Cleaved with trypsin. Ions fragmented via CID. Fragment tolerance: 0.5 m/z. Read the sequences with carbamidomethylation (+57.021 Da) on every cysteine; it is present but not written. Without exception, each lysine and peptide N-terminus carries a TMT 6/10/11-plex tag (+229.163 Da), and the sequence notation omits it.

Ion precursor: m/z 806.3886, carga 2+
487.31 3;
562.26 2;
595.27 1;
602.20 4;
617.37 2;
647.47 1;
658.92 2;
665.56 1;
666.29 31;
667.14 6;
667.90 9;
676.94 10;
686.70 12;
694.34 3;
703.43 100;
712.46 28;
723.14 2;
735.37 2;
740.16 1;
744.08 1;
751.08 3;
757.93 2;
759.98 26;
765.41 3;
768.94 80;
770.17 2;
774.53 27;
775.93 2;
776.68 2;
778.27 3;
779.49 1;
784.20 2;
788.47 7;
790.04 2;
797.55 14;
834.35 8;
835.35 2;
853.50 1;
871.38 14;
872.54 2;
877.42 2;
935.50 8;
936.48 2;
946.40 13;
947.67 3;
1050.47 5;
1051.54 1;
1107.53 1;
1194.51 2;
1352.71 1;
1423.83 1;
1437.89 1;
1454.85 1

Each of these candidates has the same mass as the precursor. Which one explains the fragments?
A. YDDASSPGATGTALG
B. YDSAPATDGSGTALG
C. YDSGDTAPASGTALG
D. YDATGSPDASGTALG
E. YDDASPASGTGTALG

Candidate B. Matching the b and y ions to the spectrum gives 6 for A, 13 for B, 6 for C, 5 for D and 4 for E.

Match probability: 99%
Assigned peaks:
* 778.27 = y9
* 946.40 = y11
* 666.29 = b4
* 834.35 = b6
* 935.50 = b7
* 1050.47 = b8
* 1194.51 = b10
* 487.31 = y6-18
* 797.55 = precursor-18(2+)
* 667.14 = b4 M+1
* 835.35 = b6 M+1
* 936.48 = b7 M+1
* 1051.54 = b8 M+1